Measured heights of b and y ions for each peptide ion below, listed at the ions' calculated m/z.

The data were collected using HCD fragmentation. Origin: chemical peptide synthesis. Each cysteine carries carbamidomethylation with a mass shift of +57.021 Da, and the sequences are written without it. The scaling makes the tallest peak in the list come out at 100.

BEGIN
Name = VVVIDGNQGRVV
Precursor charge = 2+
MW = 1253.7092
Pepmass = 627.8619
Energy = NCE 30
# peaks
118.086 (5%) <y1>
199.144 (92%) <b2>
298.213 (51%) <b3>
411.297 (6%) <b4>
430.277 (8%) <y4>
479.259 (12%) <y9²⁺>
528.793 (6%) <y10²⁺>
558.336 (5%) <y5>
672.379 (6%) <y6>
729.400 (42%) <y7>
844.427 (100%) <y8>
957.511 (73%) <y9>
1038.569 (5%) <b10>
1056.580 (60%) <y10>
END

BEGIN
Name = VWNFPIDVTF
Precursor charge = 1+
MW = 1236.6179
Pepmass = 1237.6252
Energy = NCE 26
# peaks
267.134 (3%) <y2>
286.155 (16%) <b2>
400.198 (45%) <b3>
547.266 (29%) <b4>
644.319 (8%) <b5>
691.366 (100%) <y6>
757.403 (9%) <b6>
838.435 (44%) <y7>
872.430 (15%) <b7>
952.477 (5%) <y8>
971.499 (31%) <b8>
1072.546 (30%) <b9>
END

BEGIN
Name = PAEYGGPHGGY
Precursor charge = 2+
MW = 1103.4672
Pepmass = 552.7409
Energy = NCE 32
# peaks
169.097 (100%) <b2>
182.081 (12%) <y1>
239.103 (3%) <y2>
296.124 (4%) <y3>
298.140 (70%) <b3>
322.643 (2%) <y7²⁺>
404.175 (1%) <y8²⁺>
405.182 (28%) <b8²⁺>
433.693 (18%) <b9²⁺>
461.203 (9%) <b4>
462.204 (15%) <b10²⁺>
518.225 (1%) <b5>
530.236 (24%) <y5>
575.246 (7%) <b6>
587.257 (20%) <y6>
644.279 (66%) <y7>
672.299 (6%) <b7>
807.342 (68%) <y8>
809.358 (7%) <b8>
923.401 (1%) <b10>
936.385 (71%) <y9>
1007.422 (81%) <y10>
END

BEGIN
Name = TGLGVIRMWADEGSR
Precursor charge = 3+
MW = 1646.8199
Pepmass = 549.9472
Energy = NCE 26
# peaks
159.076 (9%) <b2>
272.160 (6%) <b3>
319.172 (2%) <y3>
329.182 (2%) <b4>
428.250 (3%) <b5>
448.215 (5%) <y4>
554.254 (4%) <y9²⁺>
563.242 (5%) <y5>
610.796 (26%) <y10²⁺>
634.279 (5%) <y6>
660.330 (11%) <y11²⁺>
688.841 (100%) <y12²⁺>
745.383 (23%) <y13²⁺>
773.893 (18%) <y14²⁺>
END

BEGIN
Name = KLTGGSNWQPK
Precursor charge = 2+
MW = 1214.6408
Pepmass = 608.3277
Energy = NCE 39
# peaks
147.113 (31%) <y1>
242.186 (19%) <b2>
244.166 (100%) <y2>
343.234 (6%) <b3>
372.224 (6%) <y3>
544.309 (4%) <b6>
558.303 (6%) <y4>
658.352 (17%) <b7>
816.400 (8%) <y7>
844.431 (8%) <b8>
873.421 (17%) <y8>
972.490 (6%) <b9>
974.469 (33%) <y9>
1087.553 (10%) <y10>
END

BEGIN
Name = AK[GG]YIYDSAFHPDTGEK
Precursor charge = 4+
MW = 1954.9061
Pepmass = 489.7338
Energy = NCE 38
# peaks
147.113 (19%) <y1>
276.155 (4%) <y2>
314.182 (17%) <b2>
323.656 (2%) <y6²⁺>
333.177 (8%) <y3>
392.185 (11%) <y7²⁺>
434.225 (42%) <y4>
465.719 (5%) <y8²⁺>
477.246 (47%) <b3>
501.238 (3%) <y9²⁺>
544.754 (12%) <y10²⁺>
549.251 (13%) <y5>
590.330 (18%) <b4>
602.267 (13%) <y11²⁺>
646.304 (100%) <y6>
683.799 (3%) <y12²⁺>
783.363 (17%) <y7>
930.432 (9%) <y8>
1001.469 (4%) <y9>
1088.501 (4%) <y10>
1203.528 (2%) <y11>
END

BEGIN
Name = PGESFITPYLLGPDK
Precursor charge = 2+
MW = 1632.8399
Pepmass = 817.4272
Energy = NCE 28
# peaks
147.113 (6%) <y1>
155.081 (12%) <b2>
284.124 (39%) <b3>
359.193 (6%) <y3>
371.156 (21%) <b4>
416.214 (34%) <y4>
518.225 (33%) <b5>
529.298 (12%) <y5>
631.309 (17%) <b6>
642.382 (5%) <y6>
732.356 (16%) <b7>
902.498 (64%) <y8>
1003.546 (100%) <y9>
1116.630 (60%) <y10>
1263.698 (26%) <y11>
1350.730 (23%) <y12>
1479.773 (4%) <y13>
1536.794 (7%) <y14>
END

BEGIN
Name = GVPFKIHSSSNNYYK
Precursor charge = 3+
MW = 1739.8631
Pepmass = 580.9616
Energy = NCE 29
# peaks
147.113 (14%) <y1>
157.097 (12%) <b2>
310.176 (8%) <y2>
473.239 (3%) <y3>
550.244 (5%) <y9²⁺>
606.786 (5%) <y10²⁺>
670.833 (20%) <y11²⁺>
701.325 (3%) <y5>
744.367 (31%) <y12²⁺>
788.357 (7%) <y6>
792.894 (100%) <y13²⁺>
875.389 (8%) <y7>
962.421 (15%) <y8>
1099.480 (12%) <y9>
1212.564 (5%) <y10>
END

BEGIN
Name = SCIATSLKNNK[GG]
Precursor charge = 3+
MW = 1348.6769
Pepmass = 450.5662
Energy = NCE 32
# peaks
131.081 (21%) <y1²⁺>
248.070 (100%) <b2>
261.156 (18%) <y1>
361.154 (15%) <b3>
375.199 (15%) <y2>
409.230 (4%) <y6²⁺>
459.754 (5%) <y7²⁺>
489.242 (10%) <y3>
617.337 (19%) <y4>
730.421 (13%) <y5>
817.453 (20%) <y6>
918.500 (17%) <y7>
989.537 (9%) <y8>
END

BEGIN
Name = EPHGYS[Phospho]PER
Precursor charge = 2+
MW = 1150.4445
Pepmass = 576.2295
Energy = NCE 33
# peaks
175.119 (33%) <y1>
227.103 (4%) <b2>
364.162 (7%) <b3>
401.214 (58%) <y3>
463.182 (100%) <y7²⁺>
511.708 (13%) <y8²⁺>
568.213 (5%) <y4>
731.276 (5%) <y5>
788.297 (27%) <y6>
925.356 (11%) <y7>
END

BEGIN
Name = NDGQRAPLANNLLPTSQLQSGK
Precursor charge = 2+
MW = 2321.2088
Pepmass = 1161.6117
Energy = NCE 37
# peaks
147.113 (17%) <y1>
204.134 (43%) <y2>
230.077 (9%) <b2>
291.166 (83%) <y3>
419.225 (36%) <y4>
532.309 (41%) <y5>
571.258 (45%) <b5>
576.281 (28%) <b11²⁺>
632.823 (26%) <b12²⁺>
642.295 (19%) <b6>
660.367 (12%) <y6>
747.400 (26%) <y7>
848.447 (7%) <y8>
852.432 (17%) <b8>
923.469 (22%) <b9>
945.500 (83%) <y9>
1037.512 (17%) <b10>
1058.584 (14%) <y10>
1151.555 (47%) <b11>
1264.639 (52%) <b12>
1377.723 (100%) <b13>
END

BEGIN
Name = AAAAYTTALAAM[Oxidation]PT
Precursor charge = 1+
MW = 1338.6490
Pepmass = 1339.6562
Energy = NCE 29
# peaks
214.119 (5%) <b3>
217.118 (18%) <y2>
285.156 (18%) <b4>
364.154 (19%) <y3>
435.191 (4%) <y4>
448.219 (22%) <b5>
506.228 (3%) <y5>
549.267 (16%) <b6>
619.312 (12%) <y6>
650.314 (36%) <b7>
690.349 (4%) <y7>
721.352 (64%) <b8>
791.397 (3%) <y8>
834.436 (100%) <b9>
892.444 (3%) <y9>
905.473 (87%) <b10>
976.510 (56%) <b11>
1123.545 (16%) <b12>
END

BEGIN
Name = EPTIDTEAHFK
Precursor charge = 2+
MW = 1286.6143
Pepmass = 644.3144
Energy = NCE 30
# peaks
147.113 (9%) <y1>
227.103 (2%) <b2>
294.181 (17%) <y2>
328.150 (2%) <b3>
431.240 (13%) <y3>
480.743 (5%) <y8²⁺>
502.277 (15%) <y4>
531.267 (6%) <y9²⁺>
579.793 (11%) <y10²⁺>
631.320 (11%) <y5>
732.367 (29%) <y6>
847.394 (100%) <y7>
857.389 (1%) <b8>
960.479 (16%) <y8>
1061.526 (18%) <y9>
END